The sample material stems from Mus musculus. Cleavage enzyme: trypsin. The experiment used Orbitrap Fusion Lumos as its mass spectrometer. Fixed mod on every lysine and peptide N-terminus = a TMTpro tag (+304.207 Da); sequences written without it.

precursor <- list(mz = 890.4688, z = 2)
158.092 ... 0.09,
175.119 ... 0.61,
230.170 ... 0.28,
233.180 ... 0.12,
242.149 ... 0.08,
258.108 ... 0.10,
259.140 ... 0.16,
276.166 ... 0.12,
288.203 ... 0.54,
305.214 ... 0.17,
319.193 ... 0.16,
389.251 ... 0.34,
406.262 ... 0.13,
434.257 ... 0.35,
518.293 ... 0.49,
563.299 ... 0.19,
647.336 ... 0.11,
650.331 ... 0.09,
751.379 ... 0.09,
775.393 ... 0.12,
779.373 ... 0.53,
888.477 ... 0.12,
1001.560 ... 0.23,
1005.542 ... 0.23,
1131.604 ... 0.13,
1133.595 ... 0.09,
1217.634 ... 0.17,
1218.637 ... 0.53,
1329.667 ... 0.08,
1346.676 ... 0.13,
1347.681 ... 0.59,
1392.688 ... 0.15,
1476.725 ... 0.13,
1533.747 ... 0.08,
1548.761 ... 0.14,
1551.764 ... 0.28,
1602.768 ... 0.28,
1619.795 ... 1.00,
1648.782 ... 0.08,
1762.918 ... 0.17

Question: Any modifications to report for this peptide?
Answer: No, none.

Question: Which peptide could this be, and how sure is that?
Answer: EESELLQEELTR (confidence 99%)

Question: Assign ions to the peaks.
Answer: 175.119 = y1, 276.166 = y2, 389.251 = y3, 518.293 = y4, 647.336 = y5, 775.393 = y6, 888.477 = y7, 1001.560 = y8, 1217.634 = y10, 1346.676 = y11, 434.257 = b1, 563.299 = b2, 650.331 = b3, 779.373 = b4, 1005.542 = b6, 1133.595 = b7, 158.092 = y1-NH3, 259.140 = y2-NH3, 406.262 = a1, 751.379 = a4, 242.149 = internal-LQ, 258.108 = internal-QE, 305.214 = cleaved tag

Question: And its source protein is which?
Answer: Ciliary rootlet coiled-coil protein 2 (Crocc2, F6XLV1), residues 90 to 101.